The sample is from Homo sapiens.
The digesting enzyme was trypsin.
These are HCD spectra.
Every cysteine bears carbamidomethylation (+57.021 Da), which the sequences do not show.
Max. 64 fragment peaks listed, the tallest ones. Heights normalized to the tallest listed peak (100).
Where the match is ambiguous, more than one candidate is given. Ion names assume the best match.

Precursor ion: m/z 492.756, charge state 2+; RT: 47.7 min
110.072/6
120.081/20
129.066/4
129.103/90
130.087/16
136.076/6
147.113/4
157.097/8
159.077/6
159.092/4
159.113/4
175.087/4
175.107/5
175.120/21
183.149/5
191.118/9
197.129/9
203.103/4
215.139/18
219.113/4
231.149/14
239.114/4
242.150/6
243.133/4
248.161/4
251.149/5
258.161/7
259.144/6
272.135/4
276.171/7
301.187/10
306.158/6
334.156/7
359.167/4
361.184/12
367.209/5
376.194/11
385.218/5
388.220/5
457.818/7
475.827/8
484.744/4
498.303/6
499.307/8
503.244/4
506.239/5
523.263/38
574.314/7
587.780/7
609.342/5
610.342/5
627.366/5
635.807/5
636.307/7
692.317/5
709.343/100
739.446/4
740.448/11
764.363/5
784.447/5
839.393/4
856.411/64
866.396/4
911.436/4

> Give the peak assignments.
ion	m/z
y1 +R	175.120
y3 +SN	376.194
y4 +F	523.263
y5 +W	709.343
y6 +F	856.411
b2 +KF	276.171
y2-NH3	272.135
y3-NH3	359.167
y4-NH3	506.239
y5-NH3	692.317
b2-H2O	258.161
b2-NH3	259.144
internal-FW	334.156
immonium F	120.081
immonium W	159.092

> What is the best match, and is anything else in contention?
1) KFWFSNR - 0.99

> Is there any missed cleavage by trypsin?
Yes, 1; the enzyme did not cut after K1.

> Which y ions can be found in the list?
y1, y3, y4, y5 and y6.

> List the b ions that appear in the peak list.
b2.

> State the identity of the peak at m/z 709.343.
The ion at m/z 709.343 is y5, corresponding to the last 5 residues (WFSNR), charge 1+.